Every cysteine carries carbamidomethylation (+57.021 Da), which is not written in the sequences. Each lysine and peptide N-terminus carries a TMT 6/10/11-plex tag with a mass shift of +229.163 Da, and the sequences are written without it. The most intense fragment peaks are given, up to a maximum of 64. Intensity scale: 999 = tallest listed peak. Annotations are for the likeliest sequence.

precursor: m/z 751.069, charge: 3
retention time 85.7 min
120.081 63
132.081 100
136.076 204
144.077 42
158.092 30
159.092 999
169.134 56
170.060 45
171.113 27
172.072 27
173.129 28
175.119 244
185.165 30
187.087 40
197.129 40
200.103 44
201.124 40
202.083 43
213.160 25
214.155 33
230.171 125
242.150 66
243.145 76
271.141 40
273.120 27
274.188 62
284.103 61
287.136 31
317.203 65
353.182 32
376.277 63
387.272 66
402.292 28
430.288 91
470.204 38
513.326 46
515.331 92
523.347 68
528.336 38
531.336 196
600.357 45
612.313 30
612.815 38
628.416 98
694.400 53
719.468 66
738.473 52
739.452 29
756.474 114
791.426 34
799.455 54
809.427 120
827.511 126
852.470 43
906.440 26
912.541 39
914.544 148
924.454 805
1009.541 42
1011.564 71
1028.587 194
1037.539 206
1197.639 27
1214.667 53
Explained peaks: imm Y 136.076 | y1-NH3 158.092 | imm W 159.092 | y1 175.119 | int LV-CO 185.165 | int AQ 200.103 | int NS 202.083 | int LV 213.160 | int QL-CO 214.155 | tag ion 230.171 | int QL 242.150 | int NSA 273.120 | y2 274.188 | int SAQ 287.136 | b1 317.203 | y3 387.272 | a2 402.292 | b2 430.288 | b3-H2O 513.326 | y4 515.331 | b3 531.336 | y5 628.416 | b4 694.400 | y6-NH3 739.452 | y6 756.474 | b5 809.427 | y7 827.511 | b6-H2O 906.440 | y8 914.544 | b6 924.454 | a7 1009.541 | y9-NH3 1011.564 | y9 1028.587 | b7 1037.539 | y10-NH3 1197.639 | y10 1214.667
Interpretation: SLTYDDLWNSAQLQLVR
Certainty: 99%
Molecular formula: C98[13C]4H160N25[15N]O31; Calculated mass: 2250.1847 Da; Share of listed intensity explained: 78%; Backbone bonds with an ion: 16 of 16; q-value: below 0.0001; Observed mass: 2250.185 Da; Stretches of unproven order: none

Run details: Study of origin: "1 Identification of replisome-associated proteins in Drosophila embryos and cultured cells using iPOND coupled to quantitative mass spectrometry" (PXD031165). Species of origin: Drosophila melanogaster. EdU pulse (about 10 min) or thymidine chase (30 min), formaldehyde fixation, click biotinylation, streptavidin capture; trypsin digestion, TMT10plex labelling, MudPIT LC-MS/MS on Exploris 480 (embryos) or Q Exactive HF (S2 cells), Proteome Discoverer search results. The sample: extract: iPOND streptavidin pull-down of EdU-labelled nascent chromatin; multiplexed conditions: EdU pulse and thymidine chase replicates. Enzyme used for proteolysis: trypsin. The technique used to fragment the peptides was HCD.